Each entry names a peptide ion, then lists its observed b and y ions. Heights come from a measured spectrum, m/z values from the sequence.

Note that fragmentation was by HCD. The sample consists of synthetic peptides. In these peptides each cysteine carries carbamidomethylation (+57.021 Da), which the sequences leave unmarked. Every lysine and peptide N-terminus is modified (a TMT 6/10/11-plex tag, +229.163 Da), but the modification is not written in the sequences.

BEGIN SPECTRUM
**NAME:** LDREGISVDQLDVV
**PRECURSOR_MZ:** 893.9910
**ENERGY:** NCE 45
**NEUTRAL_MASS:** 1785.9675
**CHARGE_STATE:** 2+
"m/z","Rel. Int.","assignment"
"118.09","3","y1"
"217.15","4","y2"
"343.25","13","b1"
"458.28","26","b2"
"500.78","18","b7^2+"
"550.32","6","b8^2+"
"607.83","100","b9^2+"
"614.38","7","b3"
"671.86","14","b10^2+"
"728.40","2","b11^2+"
"743.42","3","b4"
"785.92","5","b12^2+"
"800.45","4","b5"
"913.53","3","b6"
"1000.56","4","b7"
"1214.66","25","b9"
"1342.72","5","b10"
END SPECTRUM

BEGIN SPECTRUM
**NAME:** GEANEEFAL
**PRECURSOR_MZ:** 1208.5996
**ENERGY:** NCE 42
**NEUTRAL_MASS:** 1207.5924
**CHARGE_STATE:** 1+
"m/z","Rel. Int.","assignment"
"132.10","1","y1"
"287.19","41","b1"
"416.23","100","b2"
"487.27","37","b3"
"601.31","69","b4"
"730.36","40","b5"
"859.40","22","b6"
"1006.47","2","b7"
END SPECTRUM

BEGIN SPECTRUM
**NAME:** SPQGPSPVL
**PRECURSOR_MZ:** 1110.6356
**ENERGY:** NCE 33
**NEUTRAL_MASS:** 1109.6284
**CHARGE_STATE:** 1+
"m/z","Rel. Int.","assignment"
"231.17","1","y2"
"317.20","54","b1"
"328.22","31","y3"
"414.26","3","b2"
"415.26","5","y4"
"512.31","12","y5"
"542.31","68","b3"
"569.33","22","y6"
"599.34","60","b4"
"696.39","6","b5"
"697.39","4","y7"
"783.42","58","b6"
"794.44","100","y8"
"880.47","3","b7"
"979.54","36","b8"
END SPECTRUM

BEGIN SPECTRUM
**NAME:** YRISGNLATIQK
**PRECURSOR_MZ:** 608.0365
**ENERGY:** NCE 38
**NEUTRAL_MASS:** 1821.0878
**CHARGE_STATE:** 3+
"m/z","Rel. Int.","assignment"
"252.67","3","y2^2+"
"275.17","8","b2^2+"
"309.21","4","y3^2+"
"375.23","1","b4^2+"
"376.28","54","y1"
"393.23","2","b1"
"403.74","2","b5^2+"
"460.76","40","b6^2+"
"504.33","100","y2"
"517.30","42","b7^2+"
"549.33","2","b2"
"552.82","58","b8^2+"
"580.85","3","y9^2+"
"603.35","48","b9^2+"
"617.42","40","y3"
"637.39","2","y10^2+"
"659.89","7","b10^2+"
"718.47","42","y4"
"723.92","8","b11^2+"
"789.50","18","y5"
"806.47","1","b5"
"902.59","2","y6"
"920.52","12","b6"
"1033.60","5","b7"
"1104.64","7","b8"
"1160.68","2","y9"
"1205.68","6","b9"
"1318.77","2","b10"
"1446.83","1","b11"
END SPECTRUM

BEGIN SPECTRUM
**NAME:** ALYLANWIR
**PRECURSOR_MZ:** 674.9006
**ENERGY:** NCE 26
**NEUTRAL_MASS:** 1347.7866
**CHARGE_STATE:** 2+
"m/z","Rel. Int.","assignment"
"175.12","100","y1"
"288.20","10","y2"
"301.21","70","b1"
"414.29","57","b2"
"474.28","7","y3"
"577.35","37","b3"
"588.33","15","y4"
"659.36","20","y5"
"690.44","34","b4"
"761.48","28","b5"
"772.45","32","y6"
"875.52","69","b6"
"935.51","48","y7"
"1048.59","60","y8"
"1061.60","49","b7"
"1174.68","45","b8"
END SPECTRUM

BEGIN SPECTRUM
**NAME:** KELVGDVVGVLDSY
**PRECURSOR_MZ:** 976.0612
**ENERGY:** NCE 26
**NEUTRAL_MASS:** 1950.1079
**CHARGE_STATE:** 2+
"m/z","Rel. Int.","assignment"
"269.11","7","y2"
"384.14","3","y3"
"497.22","7","y4"
"587.43","2","b1"
"596.29","2","y5"
"600.37","15","b7^2+"
"649.91","38","b8^2+"
"653.31","7","y6"
"678.42","42","b9^2+"
"716.47","2","b2"
"727.95","100","b10^2+"
"752.38","5","y7"
"784.49","47","b11^2+"
"829.55","2","b3"
"842.01","75","b12^2+"
"851.45","3","y8"
"885.52","25","b13^2+"
"928.62","4","b4"
"1100.67","4","b6"
"1199.74","3","b7"
"1298.81","3","b8"
END SPECTRUM